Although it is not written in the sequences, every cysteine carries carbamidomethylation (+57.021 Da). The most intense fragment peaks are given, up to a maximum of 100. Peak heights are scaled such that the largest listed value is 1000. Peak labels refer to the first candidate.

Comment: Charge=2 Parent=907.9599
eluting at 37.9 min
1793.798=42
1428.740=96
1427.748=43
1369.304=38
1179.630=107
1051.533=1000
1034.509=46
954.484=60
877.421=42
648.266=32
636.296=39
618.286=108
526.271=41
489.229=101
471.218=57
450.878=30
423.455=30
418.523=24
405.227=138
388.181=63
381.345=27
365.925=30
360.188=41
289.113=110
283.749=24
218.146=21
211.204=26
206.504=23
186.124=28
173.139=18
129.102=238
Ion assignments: 405.227: y3 | 954.484: y8 | 1051.533: y9 | 526.271: y9(2+) | 1179.630: y10 | 1427.748: y12 | 289.113: b3 | 388.181: b4 | 489.229: b5 | 636.296: b6 | 1034.509: y9-NH3 | 471.218: b5-H2O | 618.286: b6-H2O | 360.188: a4
Proposed peptides: {"SSNVTFKPPVTHDMVR": "fairly high, 90%"}
Mods: none
Elemental formula: C79H127N23O24S
Monoisotopic mass: 1813.9145 Da
Error: -5.1 ppm
Source protein: Phosphatidylethanolamine N-methyltransferase (CHO2, P05374)
Organism: Saccharomyces cerevisiae
Measured neutral mass: 1813.905 Da
Order taken from the database: S1-N3, P9-D13, M14-R16

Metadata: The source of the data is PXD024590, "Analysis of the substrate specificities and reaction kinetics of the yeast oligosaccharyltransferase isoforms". This sample is of Saccharomyces cerevisiae origin. Conditions of this sample: strain: BY4742 derivative; material: purified oligosaccharyltransferase complex; genotype: OST3 complex only (ost6 deletion, OST3 overexpression, OST4-1D4 tag); extract: tryptic peptides, EndoH deglycosylated. Proteolysis was carried out with trypsin. Tandem mass spectra were obtained on Q Exactive by means of HCD fragmentation.